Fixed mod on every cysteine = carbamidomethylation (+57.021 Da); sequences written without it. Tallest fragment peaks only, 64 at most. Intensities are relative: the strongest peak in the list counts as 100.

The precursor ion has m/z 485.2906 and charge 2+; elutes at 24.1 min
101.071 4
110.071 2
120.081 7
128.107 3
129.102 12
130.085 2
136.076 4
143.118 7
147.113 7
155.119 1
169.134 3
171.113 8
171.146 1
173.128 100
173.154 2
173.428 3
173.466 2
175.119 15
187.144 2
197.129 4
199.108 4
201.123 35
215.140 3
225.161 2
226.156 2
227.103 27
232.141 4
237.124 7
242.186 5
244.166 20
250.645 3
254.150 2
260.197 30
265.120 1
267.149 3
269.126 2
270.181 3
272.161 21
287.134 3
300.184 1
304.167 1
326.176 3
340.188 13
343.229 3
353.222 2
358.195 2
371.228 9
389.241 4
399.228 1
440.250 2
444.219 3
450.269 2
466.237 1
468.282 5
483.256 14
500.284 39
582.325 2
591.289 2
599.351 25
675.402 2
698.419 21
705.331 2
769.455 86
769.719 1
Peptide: TVAVVPVER, probability 99%
Share of listed intensity explained: 69% | Cleavages seen: 5 of 8 | Organism: Fusobacterium nucleatum | Measured neutral mass: 968.567 Da | Stretches of unproven order: T1-V2, P6-E8
Fragment annotation:
101.071 4 unassigned
110.071 2 unassigned
120.081 7 unassigned
128.107 3 unassigned
129.102 12 unassigned
130.085 2 unassigned
136.076 4 unassigned
143.118 7 int(VA-CO)
147.113 7 unassigned
155.119 1 unassigned
169.134 3 int(VP-CO)
171.113 8 int(VA)
171.146 1 unassigned
173.128 100 a2
173.154 2 unassigned
173.428 3 unassigned
173.466 2 unassigned
175.119 15 y1
187.144 2 unassigned
197.129 4 int(VP)
199.108 4 unassigned
201.123 35 b2
215.140 3 unassigned
225.161 2 unassigned
226.156 2 unassigned
227.103 27 unassigned
232.141 4 unassigned
237.124 7 unassigned
242.186 5 unassigned
244.166 20 a3
250.645 3 y4²⁺
254.150 2 b3-H2O
260.197 30 unassigned
265.120 1 unassigned
267.149 3 unassigned
269.126 2 unassigned
270.181 3 int(VAV)
272.161 21 b3
287.134 3 y2-NH3
300.184 1 unassigned
304.167 1 unassigned
326.176 3 unassigned
340.188 13 unassigned
343.229 3 unassigned
353.222 2 b4-H2O
358.195 2 unassigned
371.228 9 b4
389.241 4 unassigned
399.228 1 unassigned
440.250 2 unassigned
444.219 3 unassigned
450.269 2 unassigned
466.237 1 unassigned
468.282 5 unassigned
483.256 14 y4-NH3
500.284 39 y4
582.325 2 y5-NH3
591.289 2 unassigned
599.351 25 y5
675.402 2 unassigned
698.419 21 y6
705.331 2 unassigned
769.455 86 y7
769.719 1 unassigned

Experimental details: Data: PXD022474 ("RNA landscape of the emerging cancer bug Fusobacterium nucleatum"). The sample was taken from Fusobacterium nucleatum subsp. nucleatum ATCC 23726. Sample conditions: strain: ATCC 23726. Digestion of the proteins employed trypsin. The instrument in this experiment was Orbitrap Fusion; ions were fragmented by HCD.